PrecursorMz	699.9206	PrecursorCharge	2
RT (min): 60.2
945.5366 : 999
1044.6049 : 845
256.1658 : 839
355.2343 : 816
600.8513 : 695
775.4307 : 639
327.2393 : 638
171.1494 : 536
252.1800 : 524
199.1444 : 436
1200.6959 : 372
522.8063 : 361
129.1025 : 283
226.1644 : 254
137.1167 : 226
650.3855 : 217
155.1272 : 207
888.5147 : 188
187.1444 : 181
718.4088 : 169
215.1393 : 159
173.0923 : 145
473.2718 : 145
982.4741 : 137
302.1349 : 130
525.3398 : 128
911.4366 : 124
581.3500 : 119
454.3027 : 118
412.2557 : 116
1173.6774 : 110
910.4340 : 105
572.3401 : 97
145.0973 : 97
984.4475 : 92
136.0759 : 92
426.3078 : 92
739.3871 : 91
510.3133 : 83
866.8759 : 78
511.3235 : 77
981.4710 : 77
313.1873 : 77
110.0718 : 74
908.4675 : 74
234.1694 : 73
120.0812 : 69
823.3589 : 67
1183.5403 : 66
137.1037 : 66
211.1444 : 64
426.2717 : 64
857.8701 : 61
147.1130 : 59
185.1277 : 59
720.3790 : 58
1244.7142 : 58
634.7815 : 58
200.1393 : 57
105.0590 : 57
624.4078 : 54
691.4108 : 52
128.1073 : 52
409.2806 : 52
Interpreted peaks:
110.0718 imm(H)
137.1167 y1-H2O+
155.1272 y1+
171.1494 a2+
185.1277 int. IA
199.1444 b2+
226.1644 y2+
256.1658 b3+
313.1873 int. GVVG
327.2393 a4+
355.2343 b4+
426.3078 a5+
454.3027 b5+
473.2718 y10++
510.3133 y5+
511.3235 b6+
522.8063 y11++
572.3401 y12++
581.3500 y6+
600.8513 y13++
624.4078 b7+
650.3855 y14++
691.4108 precursor-NH3++
718.4088 y7+
775.4307 y8+
888.5147 y9+
945.5366 y10+
1044.6049 y11+
1173.6774 b13+
1200.6959 y13+
1244.7142 b14+
Putative IDs:
1) VVGVVGIGHANGIAK[+8.0142] | 0.99
Elemental formula: C56[13C]6H107N17[15N]2O17; From protein: RE12073p (Trabd, Q9VG01); Location: 464-478; Observed mass: 1397.827 Da

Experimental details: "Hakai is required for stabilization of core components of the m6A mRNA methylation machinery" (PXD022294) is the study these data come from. Material from Drosophila melanogaster was analysed. Sample details: strain: S2R+; material: cells; silac mix: Hakai knockdown (heavy) vs lacZ control knockdown (light), forward. Protease for the digest: trypsin. Fragmentation: HCD; instrument: Q Exactive Plus.